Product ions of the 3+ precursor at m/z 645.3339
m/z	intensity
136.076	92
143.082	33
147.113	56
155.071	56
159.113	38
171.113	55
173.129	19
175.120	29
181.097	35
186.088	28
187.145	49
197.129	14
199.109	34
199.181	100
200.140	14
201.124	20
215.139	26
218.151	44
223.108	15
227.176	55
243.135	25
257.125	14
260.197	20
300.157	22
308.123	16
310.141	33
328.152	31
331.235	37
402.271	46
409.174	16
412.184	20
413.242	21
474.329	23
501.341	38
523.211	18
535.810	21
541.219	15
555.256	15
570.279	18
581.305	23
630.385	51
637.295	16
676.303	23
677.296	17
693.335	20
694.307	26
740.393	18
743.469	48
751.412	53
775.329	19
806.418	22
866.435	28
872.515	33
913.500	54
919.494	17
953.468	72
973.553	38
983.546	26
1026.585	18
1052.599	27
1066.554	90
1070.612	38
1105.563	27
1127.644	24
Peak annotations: {"y1": 147.113, "y2": 218.151, "y3": 331.235, "y4": 402.271, "y5": 501.341, "y6": 630.385, "y7": 743.469, "y8": 872.515, "y9": 973.553, "y10": 1070.612, "y10(2+)": 535.810, "b2": 143.082, "y2-H2O": 200.140, "y2-NH3": 201.124, "y10-H2O": 1052.599, "b7-H2O": 555.256, "internal AGQ": 257.125, "internal EVA": 300.157, "internal SYG": 308.123, "internal PTE-H2O": 310.141, "internal PTE": 328.152, "internal GTSY": 409.174, "internal LEVA": 413.242, "internal PTELE": 570.279, "immonium Y": 136.076}
Candidates, best first:
1. AAGQGTSYGAPTELEVALAK [high, 99%]
Mods: none | Calculated mass: 1932.9793 Da | Intensity explained: 39% | Protein: Glutamate-1-semialdehyde 2,1-aminomutase (hemL, A0A0K2GJ57) | Organism: Nitrospira moscoviensis

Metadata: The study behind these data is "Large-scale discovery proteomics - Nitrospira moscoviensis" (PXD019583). Sample source (organism): Nitrospira moscoviensis. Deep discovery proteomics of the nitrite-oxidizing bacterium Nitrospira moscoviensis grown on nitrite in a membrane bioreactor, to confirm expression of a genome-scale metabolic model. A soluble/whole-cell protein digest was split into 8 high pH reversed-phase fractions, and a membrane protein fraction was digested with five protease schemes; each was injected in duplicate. Conditions of this sample: strain: M-1; genome: NZ_CP011801.1; material: cells; medium: NOB mineral salts medium with nitrite; setting: membrane bioreactor, steady state; extract: membrane protein fraction (DDM solubilised). Cleaved with trypsin. Instrument of acquisition: Q Exactive.